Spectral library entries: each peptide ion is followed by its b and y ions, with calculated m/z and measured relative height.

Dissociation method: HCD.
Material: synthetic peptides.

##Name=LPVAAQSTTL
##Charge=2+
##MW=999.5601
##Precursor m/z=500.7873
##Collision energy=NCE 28
* 132.10 ... 10000 "y(1)"
* 211.14 ... 2393 "b(2)"
* 233.15 ... 7344 "y(2)"
* 310.21 ... 779 "b(3)"
* 381.25 ... 908 "b(4)"
* 452.29 ... 1232 "b(5)"
* 580.35 ... 2073 "b(6)"
* 667.38 ... 1111 "b(7)"
* 768.43 ... 1105 "b(8)"
* 869.47 ... 2405 "b(9)"

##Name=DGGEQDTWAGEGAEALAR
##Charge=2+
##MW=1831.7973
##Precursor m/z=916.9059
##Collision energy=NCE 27
* 175.12 ... 1387 "y(1)"
* 230.08 ... 382 "b(3)"
* 246.16 ... 1173 "y(2)"
* 359.12 ... 1138 "b(4)"
* 359.24 ... 593 "y(3)"
* 430.28 ... 1096 "y(4)"
* 487.18 ... 1060 "b(5)"
* 559.32 ... 811 "y(5)"
* 602.21 ... 959 "b(6)"
* 630.36 ... 536 "y(6)"
* 687.38 ... 3455 "y(7)"
* 703.25 ... 1377 "b(7)"
* 816.42 ... 1039 "y(8)"
* 873.44 ... 10000 "y(9)"
* 889.33 ... 1501 "b(8)"
* 944.48 ... 8970 "y(10)"
* 960.37 ... 1157 "b(9)"
* 1130.56 ... 5166 "y(11)"
* 1231.61 ... 2374 "y(12)"
* 1346.63 ... 2200 "y(13)"
* 1474.69 ... 597 "y(14)"

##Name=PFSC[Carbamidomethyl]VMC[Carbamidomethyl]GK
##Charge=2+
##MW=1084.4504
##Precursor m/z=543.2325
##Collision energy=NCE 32
* 147.11 ... 4946 "y(1)"
* 204.13 ... 1715 "y(2)"
* 245.13 ... 4204 "b(2)"
* 332.16 ... 1242 "b(3)"
* 364.16 ... 5845 "y(3)"
* 492.19 ... 332 "b(4)"
* 495.21 ... 5176 "y(4)"
* 591.26 ... 307 "b(5)"
* 594.27 ... 2001 "y(5)"
* 754.30 ... 1918 "y(6)"
* 841.34 ... 10000 "y(7)"
* 988.40 ... 5977 "y(8)"

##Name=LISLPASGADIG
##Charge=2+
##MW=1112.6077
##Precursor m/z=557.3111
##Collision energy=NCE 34
* 189.12 ... 6294 "y(2)"
* 227.18 ... 10000 "b(2)"
* 314.21 ... 9810 "b(3)"
* 427.29 ... 1520 "b(4)"
* 595.38 ... 768 "b(6)"
* 682.41 ... 914 "b(7)"
* 687.33 ... 4009 "y(8)"
* 739.43 ... 1056 "b(8)"
* 925.50 ... 4448 "b(10)"

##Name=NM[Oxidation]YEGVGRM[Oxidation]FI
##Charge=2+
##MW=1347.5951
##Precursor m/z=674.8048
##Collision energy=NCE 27
* 132.10 ... 264 "y(1)"
* 262.09 ... 10000 "b(2)"
* 279.17 ... 1106 "y(2)"
* 425.15 ... 2278 "b(3)"
* 535.72 ... 1320 "b(9)++"
* 544.27 ... 2202 "y(9)++"
* 554.19 ... 2549 "b(4)"
* 609.26 ... 1240 "b(10)++"
* 611.21 ... 475 "b(5)"
* 617.78 ... 612 "y(10)++"
* 639.33 ... 7158 "y(5)"
* 710.28 ... 860 "b(6)"
* 738.40 ... 1492 "y(6)"
* 795.42 ... 8403 "y(7)"
* 923.40 ... 773 "b(8)"
* 924.46 ... 5952 "y(8)"
* 1070.44 ... 906 "b(9)"
* 1087.52 ... 9868 "y(9)"

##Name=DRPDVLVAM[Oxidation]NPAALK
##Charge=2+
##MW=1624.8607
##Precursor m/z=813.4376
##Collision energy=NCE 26
* 147.11 ... 2627 "y(1)"
* 260.20 ... 2859 "y(2)"
* 272.14 ... 1932 "b(2)"
* 331.23 ... 1858 "y(3)"
* 484.22 ... 3599 "b(4)"
* 499.32 ... 2695 "y(5)"
* 507.26 ... 811 "b(9)++"
* 564.28 ... 2421 "b(10)++"
* 583.28 ... 863 "b(5)"
* 612.81 ... 1915 "b(11)++"
* 613.37 ... 590 "y(6)"
* 648.32 ... 3635 "b(12)++"
* 677.87 ... 397 "y(13)++"
* 683.84 ... 3152 "b(13)++"
* 696.37 ... 1322 "b(6)"
* 740.38 ... 1227 "b(14)++"
* 755.92 ... 10000 "y(14)++"
* 760.40 ... 523 "y(7)"
* 795.44 ... 3152 "b(7)"
* 831.44 ... 1505 "y(8)"
* 866.47 ... 1549 "b(8)"
* 930.51 ... 522 "y(9)"
* 1013.51 ... 1036 "b(9)"
* 1043.59 ... 921 "y(10)"
* 1127.55 ... 3130 "b(10)"
* 1142.66 ... 1823 "y(11)"
* 1295.64 ... 989 "b(12)"
* 1354.74 ... 1161 "y(13)"
* 1366.68 ... 2094 "b(13)"
* 1479.76 ... 1481 "b(14)"

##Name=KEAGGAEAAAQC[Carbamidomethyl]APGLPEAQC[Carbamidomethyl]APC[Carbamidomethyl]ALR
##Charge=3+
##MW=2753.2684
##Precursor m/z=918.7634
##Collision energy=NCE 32
* 175.12 ... 983 "y(1)"
* 288.20 ... 307 "y(2)"
* 308.67 ... 310 "y(5)++"
* 359.24 ... 319 "y(3)"
* 386.20 ... 227 "b(4)"
* 443.22 ... 348 "b(5)"
* 492.74 ... 249 "b(11)++"
* 514.26 ... 340 "b(6)"
* 519.27 ... 307 "y(4)"
* 572.76 ... 281 "b(12)++"
* 616.32 ... 4060 "y(5)"
* 636.79 ... 4897 "y(11)++"
* 685.31 ... 274 "b(15)++"
* 687.36 ... 2029 "y(6)"
* 693.34 ... 413 "y(12)++"
* 714.34 ... 170 "b(8)"
* 770.37 ... 1685 "y(14)++"
* 785.38 ... 207 "b(9)"
* 847.39 ... 2939 "y(7)"
* 975.45 ... 2025 "y(8)"
* 984.47 ... 1045 "b(11)"
* 1046.49 ... 2598 "y(9)"
* 1144.51 ... 664 "b(12)"
* 1175.53 ... 748 "y(10)"
* 1198.53 ... 242 "b(24)++"
* 1215.54 ... 1770 "b(13)"
* 1272.58 ... 10000 "y(11)"
* 1369.62 ... 328 "b(15)"
* 1385.67 ... 246 "y(12)"
* 1442.69 ... 420 "y(13)"
* 1482.70 ... 919 "b(16)"
* 1539.74 ... 1794 "y(14)"

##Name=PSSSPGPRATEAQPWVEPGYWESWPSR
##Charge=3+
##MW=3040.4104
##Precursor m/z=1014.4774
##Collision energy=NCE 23
* 175.12 ... 143 "y(1)"
* 185.09 ... 287 "b(2)"
* 262.15 ... 135 "y(2)"
* 272.12 ... 166 "b(3)"
* 359.16 ... 623 "b(4)"
* 359.20 ... 2681 "y(3)"
* 534.26 ... 206 "b(11)++"
* 545.28 ... 603 "y(4)"
* 569.78 ... 241 "b(12)++"
* 632.32 ... 880 "y(5)"
* 632.79 ... 4473 "y(10)++"
* 633.81 ... 4919 "b(13)++"
* 682.33 ... 1727 "b(14)++"
* 697.31 ... 692 "y(11)++"
* 746.85 ... 198 "y(12)++"
* 761.36 ... 2318 "y(6)"
* 766.38 ... 414 "b(8)"
* 775.37 ... 3027 "b(15)++"
* 824.91 ... 3687 "b(16)++"
* 839.89 ... 157 "y(13)++"
* 888.41 ... 4207 "y(14)++"
* 889.43 ... 10000 "b(17)++"
* 937.96 ... 347 "b(18)++"
* 938.47 ... 584 "b(10)"
* 947.44 ... 1160 "y(7)"
* 952.44 ... 109 "y(15)++"
* 966.47 ... 207 "b(19)++"
* 1048.00 ... 274 "b(20)++"
* 1067.51 ... 331 "b(11)"
* 1110.50 ... 274 "y(8)"
* 1138.55 ... 531 "b(12)"
* 1141.04 ... 130 "b(21)++"
* 1167.52 ... 432 "y(9)"
* 1205.56 ... 204 "b(22)++"
* 1249.07 ... 112 "b(23)++"
* 1264.57 ... 7036 "y(10)"
* 1266.61 ... 6655 "b(13)"
* 1342.11 ... 407 "b(24)++"
* 1342.14 ... 407 "y(23)++"
* 1393.62 ... 2695 "y(11)"
* 1429.17 ... 92 "y(25)++"
* 1492.69 ... 984 "y(12)"
* 1549.74 ... 233 "b(15)"
* 1648.81 ... 273 "b(16)"
* 1678.76 ... 170 "y(13)"
* 1775.82 ... 495 "y(14)"
* 1777.85 ... 857 "b(17)"

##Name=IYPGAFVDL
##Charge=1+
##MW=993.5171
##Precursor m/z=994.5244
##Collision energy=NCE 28
* 502.27 ... 359 "b(5)"
* 649.33 ... 825 "b(6)"
* 718.38 ... 10000 "y(7)"
* 748.40 ... 837 "b(7)"
* 863.43 ... 368 "b(8)"
* 881.44 ... 456 "y(8)"

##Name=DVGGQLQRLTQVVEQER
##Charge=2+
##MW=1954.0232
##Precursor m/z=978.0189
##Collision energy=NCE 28
* 175.12 ... 2329 "y(1)"
* 304.16 ... 296 "y(2)"
* 432.22 ... 1564 "y(3)"
* 457.20 ... 191 "b(5)"
* 561.26 ... 460 "y(4)"
* 648.36 ... 110 "b(12)++"
* 660.33 ... 192 "y(5)"
* 693.38 ... 128 "y(11)++"
* 759.40 ... 176 "y(6)"
* 854.45 ... 401 "b(8)"
* 870.97 ... 406 "y(15)++"
* 887.46 ... 173 "y(7)"
* 920.51 ... 10000 "y(16)++"
* 967.53 ... 327 "b(9)"
* 988.51 ... 572 "y(8)"
* 1068.58 ... 158 "b(10)"
* 1101.59 ... 748 "y(9)"
* 1295.71 ... 314 "b(12)"
* 1394.78 ... 505 "b(13)"
* 1523.82 ... 437 "b(14)"
* 1780.92 ... 307 "b(16)"

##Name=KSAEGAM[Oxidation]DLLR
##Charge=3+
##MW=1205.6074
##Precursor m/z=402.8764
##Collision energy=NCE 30
* 175.12 ... 3865 "y(1)"
* 201.15 ... 122 "y(3)++"
* 208.61 ... 96 "b(4)++"
* 216.13 ... 465 "b(2)"
* 272.64 ... 118 "b(6)++"
* 287.17 ... 340 "b(3)"
* 288.20 ... 6069 "y(2)"
* 332.18 ... 624 "y(5)++"
* 346.16 ... 160 "b(7)++"
* 401.29 ... 4829 "y(3)"
* 416.21 ... 480 "b(4)"
* 473.24 ... 3184 "b(5)"
* 516.31 ... 10000 "y(4)"
* 544.27 ... 7275 "b(6)"
* 663.35 ... 2074 "y(5)"
* 691.31 ... 178 "b(7)"
* 791.41 ... 146 "y(7)"
* 806.33 ... 889 "b(8)"